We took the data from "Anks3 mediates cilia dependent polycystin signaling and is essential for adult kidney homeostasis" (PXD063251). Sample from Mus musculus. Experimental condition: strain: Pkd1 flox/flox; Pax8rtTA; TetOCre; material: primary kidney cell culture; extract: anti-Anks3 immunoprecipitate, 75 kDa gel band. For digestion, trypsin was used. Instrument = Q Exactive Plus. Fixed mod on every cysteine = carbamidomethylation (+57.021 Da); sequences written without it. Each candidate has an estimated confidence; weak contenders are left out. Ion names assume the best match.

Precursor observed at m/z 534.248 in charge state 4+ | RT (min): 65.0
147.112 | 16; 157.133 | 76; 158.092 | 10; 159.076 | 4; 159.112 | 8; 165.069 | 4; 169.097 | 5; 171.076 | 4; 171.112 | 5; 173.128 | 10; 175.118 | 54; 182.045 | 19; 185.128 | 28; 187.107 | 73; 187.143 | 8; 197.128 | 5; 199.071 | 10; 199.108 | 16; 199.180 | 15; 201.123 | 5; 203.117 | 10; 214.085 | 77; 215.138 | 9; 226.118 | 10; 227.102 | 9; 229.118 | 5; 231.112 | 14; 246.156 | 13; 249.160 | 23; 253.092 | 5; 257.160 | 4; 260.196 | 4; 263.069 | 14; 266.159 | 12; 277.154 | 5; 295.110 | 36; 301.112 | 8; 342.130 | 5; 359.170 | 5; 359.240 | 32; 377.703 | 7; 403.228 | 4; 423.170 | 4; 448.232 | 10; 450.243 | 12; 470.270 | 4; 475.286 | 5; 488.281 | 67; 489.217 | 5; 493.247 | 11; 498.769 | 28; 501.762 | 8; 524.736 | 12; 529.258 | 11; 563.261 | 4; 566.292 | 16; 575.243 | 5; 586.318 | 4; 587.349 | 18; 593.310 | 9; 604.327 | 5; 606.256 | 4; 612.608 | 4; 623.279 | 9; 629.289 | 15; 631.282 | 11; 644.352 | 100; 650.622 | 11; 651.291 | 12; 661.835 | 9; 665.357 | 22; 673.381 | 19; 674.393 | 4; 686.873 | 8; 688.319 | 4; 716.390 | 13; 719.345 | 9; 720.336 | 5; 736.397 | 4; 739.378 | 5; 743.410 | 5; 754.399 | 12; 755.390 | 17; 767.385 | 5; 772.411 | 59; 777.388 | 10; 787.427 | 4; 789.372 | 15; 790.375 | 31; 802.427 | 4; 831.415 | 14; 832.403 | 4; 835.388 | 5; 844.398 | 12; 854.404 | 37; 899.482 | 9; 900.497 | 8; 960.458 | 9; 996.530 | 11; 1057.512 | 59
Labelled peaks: y1 +R (175.118); y2 +A (246.156); y3 +L (359.240); y4 +E (488.281); y5 +V (587.349); y6 +E (716.390); y7 +D (831.415); y8 +E (960.458); y9 +P (1057.512); y9++ (529.258); y10++ +K (593.310); y11++ +H (661.835); y12++ +D (719.345); y14++ +SY (844.398); y14+++ (563.261); y16+++ +DM(+15.99) (650.622); y17+++ +L (688.319); b2 +AL (185.128); y1-NH3 (158.092); y4-H2O (470.270); y14-H2O++ (835.388); a2 (157.133); PED internal (342.130)
Best match: ALDM(+15.99)SYDHKPEDEVELAR (confident, 99%)
Modified residues: oxidation on M4 | Formula: C90H140N24O34S | Monoisotopic mass: 2132.9684 Da | Intensity explained: 31% | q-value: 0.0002 | Organism: Mus musculus | Observed mass: 2132.963 Da | Order not shown by the fragments: D3-M4, S5-Y6